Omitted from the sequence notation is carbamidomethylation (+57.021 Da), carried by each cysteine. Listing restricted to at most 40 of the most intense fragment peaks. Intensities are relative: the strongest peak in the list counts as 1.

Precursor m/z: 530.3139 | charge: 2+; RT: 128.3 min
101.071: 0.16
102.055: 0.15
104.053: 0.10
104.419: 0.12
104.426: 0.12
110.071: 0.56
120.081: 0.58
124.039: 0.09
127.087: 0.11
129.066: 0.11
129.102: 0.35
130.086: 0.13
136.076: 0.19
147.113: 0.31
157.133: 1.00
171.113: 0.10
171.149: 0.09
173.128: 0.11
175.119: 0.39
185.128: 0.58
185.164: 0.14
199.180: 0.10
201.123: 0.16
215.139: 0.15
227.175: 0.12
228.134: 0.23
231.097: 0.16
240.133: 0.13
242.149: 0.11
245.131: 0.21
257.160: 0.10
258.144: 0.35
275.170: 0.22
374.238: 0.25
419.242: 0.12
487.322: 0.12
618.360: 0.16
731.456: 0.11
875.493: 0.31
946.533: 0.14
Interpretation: LAGSLMLVQK [confident, 99%]
Modifications: none; Chemical formula: C47H86N12O13S; Precursor mass error: -2.4 ppm; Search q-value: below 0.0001; Protein match: Isoleucine--tRNA ligase (ileS, Q7WKD5); Location: 396-405; Neutral mass: 1058.613 Da
Peaks accounted for:
101.071: 0.16 "Q immonium"
102.055: 0.15 "unassigned"
104.053: 0.10 "M immonium"
104.419: 0.12 "unassigned"
104.426: 0.12 "unassigned"
110.071: 0.56 "unassigned"
120.081: 0.58 "unassigned"
124.039: 0.09 "unassigned"
127.087: 0.11 "unassigned"
129.066: 0.11 "AG internal"
129.102: 0.35 "y1-H2O"
130.086: 0.13 "y1-NH3"
136.076: 0.19 "unassigned"
147.113: 0.31 "y1"
157.133: 1.00 "a2"
171.113: 0.10 "unassigned"
171.149: 0.09 "unassigned"
173.128: 0.11 "SL-CO internal"
175.119: 0.39 "unassigned"
185.128: 0.58 "b2"
185.164: 0.14 "unassigned"
199.180: 0.10 "unassigned"
201.123: 0.16 "SL internal"
215.139: 0.15 "unassigned"
227.175: 0.12 "unassigned"
228.134: 0.23 "VQ internal"
231.097: 0.16 "unassigned"
240.133: 0.13 "unassigned"
242.149: 0.11 "b3"
245.131: 0.21 "LM internal"
257.160: 0.10 "y2-H2O"
258.144: 0.35 "y2-NH3"
275.170: 0.22 "y2"
374.238: 0.25 "y3"
419.242: 0.12 "unassigned"
487.322: 0.12 "y4"
618.360: 0.16 "y5"
731.456: 0.11 "y6"
875.493: 0.31 "y8"
946.533: 0.14 "y9"

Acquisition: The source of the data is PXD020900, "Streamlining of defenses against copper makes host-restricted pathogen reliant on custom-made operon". The sample originates from Bordetella bronchiseptica. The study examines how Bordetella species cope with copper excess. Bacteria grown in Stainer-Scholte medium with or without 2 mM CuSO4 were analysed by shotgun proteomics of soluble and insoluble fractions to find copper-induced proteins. Proteolysis was carried out with trypsin. Analysis was carried out on Q Exactive.